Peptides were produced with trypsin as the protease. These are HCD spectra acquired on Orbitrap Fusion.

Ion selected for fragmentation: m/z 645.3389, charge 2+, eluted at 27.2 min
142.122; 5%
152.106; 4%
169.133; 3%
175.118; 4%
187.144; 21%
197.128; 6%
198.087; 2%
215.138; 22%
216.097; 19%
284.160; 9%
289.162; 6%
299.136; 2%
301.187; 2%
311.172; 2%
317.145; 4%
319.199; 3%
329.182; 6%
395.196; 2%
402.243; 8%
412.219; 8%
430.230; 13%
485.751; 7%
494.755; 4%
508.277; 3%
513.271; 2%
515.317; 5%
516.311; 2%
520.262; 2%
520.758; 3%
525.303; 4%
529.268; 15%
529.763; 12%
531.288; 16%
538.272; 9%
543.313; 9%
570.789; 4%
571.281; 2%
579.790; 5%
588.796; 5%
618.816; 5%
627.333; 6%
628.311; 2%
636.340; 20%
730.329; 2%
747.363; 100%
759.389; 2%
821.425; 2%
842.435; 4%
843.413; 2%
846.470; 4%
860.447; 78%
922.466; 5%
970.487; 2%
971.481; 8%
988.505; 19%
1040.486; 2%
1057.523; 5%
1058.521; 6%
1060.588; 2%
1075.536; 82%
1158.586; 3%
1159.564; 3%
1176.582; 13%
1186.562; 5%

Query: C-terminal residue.
Arginine, symbol R.

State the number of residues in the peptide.
Number of residues: 11.

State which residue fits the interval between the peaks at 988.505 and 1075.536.
The residue matching the gap of 87.031 is serine (S), residue mass 87.032.

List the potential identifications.
1) LTSQLTDELNR (0.99)

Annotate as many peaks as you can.
y1 at 175.118, a2 at 187.144, b2-H2O at 197.128, int. SQ-H2O at 198.087, b2 at 215.138, int. SQ at 216.097, b3-H2O at 284.160, y2 at 289.162, int. TSQ-H2O at 299.136, int. SQL-H2O at 311.172, int. TSQ at 317.145, int. SQL at 329.182, y3 at 402.243, b4-H2O at 412.219, b4 at 430.230, y8-H2O(2+) at 485.751, y8(2+) at 494.755, a5 at 515.317, b5-H2O at 525.303, y9-H2O(2+) at 529.268, y9-NH3(2+) at 529.763, y4 at 531.288, y9(2+) at 538.272, b5 at 543.313, y10-H2O(2+) at 579.790, y10(2+) at 588.796, b6-NH3 at 627.333, y6-NH3 at 730.329, y6 at 747.363, b7 at 759.389, y7-H2O at 842.435, y7-NH3 at 843.413, y7 at 860.447, y8-H2O at 970.487, y8-NH3 at 971.481, y8 at 988.505, y9-H2O at 1057.523, y9-H2O iso1 at 1058.521, y9 at 1075.536, y10-NH3 at 1159.564, y10 at 1176.582

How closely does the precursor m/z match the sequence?
Theoretical m/z 645.3384; mass error +0.7 ppm.

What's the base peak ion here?
That's y6 at m/z 747.363, in other words the last 6 residues (TDELNR), charge 1+.